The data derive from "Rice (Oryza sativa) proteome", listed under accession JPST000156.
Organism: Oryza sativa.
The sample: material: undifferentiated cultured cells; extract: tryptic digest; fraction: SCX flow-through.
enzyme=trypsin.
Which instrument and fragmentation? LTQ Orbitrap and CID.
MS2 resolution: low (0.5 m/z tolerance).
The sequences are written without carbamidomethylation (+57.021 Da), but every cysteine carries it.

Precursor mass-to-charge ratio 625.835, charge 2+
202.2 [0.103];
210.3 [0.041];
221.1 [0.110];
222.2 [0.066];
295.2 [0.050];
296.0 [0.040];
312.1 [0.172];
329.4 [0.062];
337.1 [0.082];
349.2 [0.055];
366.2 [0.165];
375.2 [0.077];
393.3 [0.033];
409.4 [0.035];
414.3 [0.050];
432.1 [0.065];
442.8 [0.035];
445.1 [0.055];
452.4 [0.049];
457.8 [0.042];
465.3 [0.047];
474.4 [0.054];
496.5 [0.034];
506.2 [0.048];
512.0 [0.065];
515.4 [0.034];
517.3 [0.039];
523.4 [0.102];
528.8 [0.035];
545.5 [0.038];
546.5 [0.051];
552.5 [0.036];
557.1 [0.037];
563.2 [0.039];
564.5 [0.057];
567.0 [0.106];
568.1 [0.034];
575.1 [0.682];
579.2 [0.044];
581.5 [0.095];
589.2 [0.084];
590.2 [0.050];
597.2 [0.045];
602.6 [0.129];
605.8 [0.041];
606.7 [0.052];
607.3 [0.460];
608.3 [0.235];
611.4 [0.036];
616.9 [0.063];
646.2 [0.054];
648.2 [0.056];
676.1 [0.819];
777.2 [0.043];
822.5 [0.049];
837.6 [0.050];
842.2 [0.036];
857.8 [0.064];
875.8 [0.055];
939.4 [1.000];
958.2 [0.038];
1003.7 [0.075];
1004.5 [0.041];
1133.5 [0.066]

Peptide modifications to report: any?
Yes, modified as follows: cyclisation to pyroglutamate on the N-terminus.

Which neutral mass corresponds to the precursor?
It is 1249.655 Da, since (m/z − 1.00728) × 2 gives that value.

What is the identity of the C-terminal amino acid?
It is valine (V).

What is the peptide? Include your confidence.
[Gln->pyro-Glu]-QSLPPGLTVQEV
Chance of being right: 99%

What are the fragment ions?
ion	m/z
y(9)	939.4
b(7)	676.1
y(5)	575.1
b(3)	312.1
y(3)	375.2
b(11)	1133.5
b(5)	506.2
b(8)	777.2
b(6)	563.2

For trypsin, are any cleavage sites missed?
Zero.

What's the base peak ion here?
The ion at m/z 939.4 is y(9), corresponding to the last 9 residues (PPGLTVQEV), charge 1+.